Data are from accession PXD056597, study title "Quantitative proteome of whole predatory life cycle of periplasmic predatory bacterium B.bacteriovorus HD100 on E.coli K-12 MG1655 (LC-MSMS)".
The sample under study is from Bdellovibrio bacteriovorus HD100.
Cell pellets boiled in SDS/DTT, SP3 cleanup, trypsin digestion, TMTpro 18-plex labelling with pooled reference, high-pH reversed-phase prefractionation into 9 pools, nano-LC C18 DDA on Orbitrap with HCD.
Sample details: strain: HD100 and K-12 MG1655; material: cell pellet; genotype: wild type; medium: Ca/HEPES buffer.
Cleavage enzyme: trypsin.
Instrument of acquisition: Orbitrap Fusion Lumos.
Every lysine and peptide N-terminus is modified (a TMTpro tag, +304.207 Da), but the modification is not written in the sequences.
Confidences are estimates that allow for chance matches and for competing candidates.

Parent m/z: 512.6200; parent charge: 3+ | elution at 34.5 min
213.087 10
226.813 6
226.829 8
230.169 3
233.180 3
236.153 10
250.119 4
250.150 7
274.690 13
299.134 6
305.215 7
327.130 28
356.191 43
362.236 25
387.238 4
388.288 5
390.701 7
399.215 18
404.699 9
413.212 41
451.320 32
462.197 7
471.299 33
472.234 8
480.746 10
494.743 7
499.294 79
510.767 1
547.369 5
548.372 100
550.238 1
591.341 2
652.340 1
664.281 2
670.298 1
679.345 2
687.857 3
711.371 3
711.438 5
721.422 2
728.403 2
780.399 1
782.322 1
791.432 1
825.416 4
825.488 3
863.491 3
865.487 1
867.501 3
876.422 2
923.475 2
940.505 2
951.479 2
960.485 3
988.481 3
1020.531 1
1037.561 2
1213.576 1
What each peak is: 451.320 = y1 | 548.372 = y2 | 274.690 = y2++ | 711.438 = y3 | 940.505 = y5 | 1037.561 = y6 | 362.236 = b1 | 499.294 = b2 | 250.150 = b2++ | 711.371 = b4 | 356.191 = b4++ | 825.416 = b5 | 413.212 = b5++ | 988.481 = b6 | 494.743 = b6++ | 923.475 = y5-NH3 | 1020.531 = y6-NH3 | 510.767 = y6-NH3++ | 404.699 = b5-NH3++ | 471.299 = a2 | 960.485 = a6 | 213.087 = PD internal | 327.130 = PDN internal | 305.215 = tag ion
Leading candidate: GHPDNYPK
Chance of being right: 99%
Modified residues: only the fixed ones
Elemental formula: C57[13C]14H108N14[15N]4O19
Calculated mass: 1534.8389 Da
Precursor error: -0.5 ppm
Matched intensity: 77%
Backbone bonds with an ion: 7 of 7
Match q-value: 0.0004
Taxon: Bdellovibrio bacteriovorus
Precursor neutral mass: 1534.838 Da